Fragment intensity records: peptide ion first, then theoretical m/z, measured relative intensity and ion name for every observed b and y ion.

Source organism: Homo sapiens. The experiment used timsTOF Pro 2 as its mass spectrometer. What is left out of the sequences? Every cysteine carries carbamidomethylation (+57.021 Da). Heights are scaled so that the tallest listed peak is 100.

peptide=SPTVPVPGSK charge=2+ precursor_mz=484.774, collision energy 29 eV
```
(286.140,4) = b3
(385.208,27) = b4
(388.219,61) = y4
(487.287,26) = y5
(584.340,100) = y6
(683.409,16) = y7
(735.404,17) = b8
(784.456,24) = y8
```

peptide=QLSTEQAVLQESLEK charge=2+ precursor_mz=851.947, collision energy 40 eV
```
(430.230,71) = b4
(476.271,40) = y4
(559.272,100) = b5
(605.314,91) = y5
(687.331,84) = b6
(733.373,75) = y6
(758.368,75) = b7
(846.457,61) = y7
(857.436,61) = b8
(945.525,30) = y8
(970.520,52) = b9
(1016.562,44) = y9
(1144.621,60) = y10
(1273.663,36) = y11
(1374.711,61) = y12
(1461.743,61) = y13
```

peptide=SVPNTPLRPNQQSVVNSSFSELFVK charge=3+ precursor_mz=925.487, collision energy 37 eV
```
(393.250,76) = y3
(499.251,75) = b5
(506.334,16) = y4
(628.830,86) = y11++
(635.376,59) = y5
(666.855,100) = b12++
(709.388,39) = b7
(710.371,81) = b13++
(722.408,50) = y6
(809.439,86) = b15++
(865.489,71) = b8
(866.460,67) = b16++
(869.477,95) = y7
(909.977,57) = b17++
(955.486,100) = y17++
(956.509,44) = y8
(1033.537,93) = y18++
(1043.541,54) = y9
(1138.605,43) = y20++
(1157.584,77) = y10
(1189.129,55) = y21++
(1246.151,92) = y22++
(1256.652,64) = y11
(1294.677,86) = y23++
(1355.721,33) = y12
```

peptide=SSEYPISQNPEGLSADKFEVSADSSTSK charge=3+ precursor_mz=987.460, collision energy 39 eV
```
(304.114,67) = b3
(467.177,87) = b4
(509.257,53) = y5
(564.230,48) = b5
(677.314,51) = b6
(736.349,80) = y14++
(764.346,38) = b7
(779.865,65) = y15++
(881.421,50) = y9
(977.966,100) = y19++
(1006.448,40) = b9
(1034.987,47) = y20++
(1040.479,16) = b19++
(1090.013,42) = b20++
(1099.016,54) = y21++
(1142.532,75) = y22++
(1157.532,38) = y11
(1199.074,58) = y23++
(1247.601,53) = y24++
```

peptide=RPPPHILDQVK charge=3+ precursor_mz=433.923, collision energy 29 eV
```
(246.181,34) = y2
(293.166,84) = b5++
(448.267,100) = b4
(489.267,78) = y4
(527.793,73) = b9++
(585.326,48) = b5
(698.410,30) = b6
(715.435,73) = y6
(852.494,60) = y7
(926.521,47) = b8
```

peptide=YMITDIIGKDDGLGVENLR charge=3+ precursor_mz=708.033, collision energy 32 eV
```
(288.203,45) = y2
(295.111,41) = b2
(400.735,63) = y7++
(402.246,31) = y3
(408.195,47) = b3
(509.243,30) = b4
(531.289,79) = y4
(608.320,53) = y11++
(624.270,67) = b5
(630.357,73) = y5
(633.308,51) = b11++
(636.831,93) = y12++
(661.818,37) = b12++
(687.378,76) = y6
(693.373,62) = y13++
(718.361,49) = b13++
(737.354,25) = b6
(749.915,24) = y14++
(800.462,32) = y7
(807.428,40) = y15++
(850.438,68) = b7
(857.484,60) = y8
(857.952,100) = y16++
(907.459,11) = b8
(914.494,29) = y17++
(972.511,19) = y9
(980.014,35) = y18++
(1087.538,40) = y10
(1215.633,3) = y11
(1272.654,27) = y12
```

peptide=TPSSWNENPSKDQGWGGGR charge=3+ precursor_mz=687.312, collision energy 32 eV
```
(289.162,42) = y3
(346.183,86) = y4
(532.263,31) = y5
(559.251,22) = b5
(572.778,66) = y11++
(589.284,96) = y6
(629.800,64) = y12++
(673.294,58) = b6
(694.321,75) = y13++
(717.343,86) = y7
(736.326,49) = b13++
(751.343,100) = y14++
(802.337,25) = b7
(832.370,35) = y8
(844.382,64) = y15++
(887.898,94) = y16++
(916.380,60) = b8
(931.414,67) = y17++
(960.465,54) = y9
(979.941,42) = y18++
(1047.497,38) = y10
(1100.464,24) = b10
(1144.549,44) = y11
```

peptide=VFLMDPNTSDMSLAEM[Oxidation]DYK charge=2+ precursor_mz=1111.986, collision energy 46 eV
```
(360.228,100) = b3
(572.238,65) = y4
(606.296,40) = b5
(772.318,54) = y6
(1218.502,57) = y10
(1251.538,86) = b11
(1451.655,14) = b13
```

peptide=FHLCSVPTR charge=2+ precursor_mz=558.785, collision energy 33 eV
```
(285.135,43) = b2
(373.219,47) = y3
(398.219,49) = b3
(472.288,30) = y4
(558.249,32) = b4
(559.320,40) = y5
(719.350,100) = y6
(744.350,46) = b6
(832.435,89) = y7
```

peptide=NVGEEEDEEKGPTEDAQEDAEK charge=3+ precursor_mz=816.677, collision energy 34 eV
```
(271.140,68) = b3
(400.183,45) = b4
(462.219,44) = y4
(591.262,54) = y5
(608.752,84) = b11++
(616.768,73) = y11++
(645.278,61) = y12++
(658.268,54) = b6
(709.326,60) = y13++
(719.321,35) = y6
(772.323,93) = b14++
(773.295,32) = b7
(790.358,35) = y7
(829.837,55) = b15++
(895.882,56) = y16++
(902.337,48) = b8
(905.385,30) = y8
(960.403,30) = y17++
(1024.924,16) = y18++
(1031.380,46) = b9
(1051.419,52) = b19++
(1089.446,68) = y19++
(1117.956,100) = y20++
(1135.475,24) = y10
(1232.528,36) = y11
```

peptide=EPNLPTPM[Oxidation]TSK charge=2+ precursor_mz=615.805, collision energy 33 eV
```
(335.193,31) = y3
(341.146,57) = b3
(482.228,26) = y4
(551.282,14) = b5
(579.281,37) = y5
(680.328,43) = y6
(777.381,100) = y7
(890.465,20) = y8
(1101.561,34) = y10
```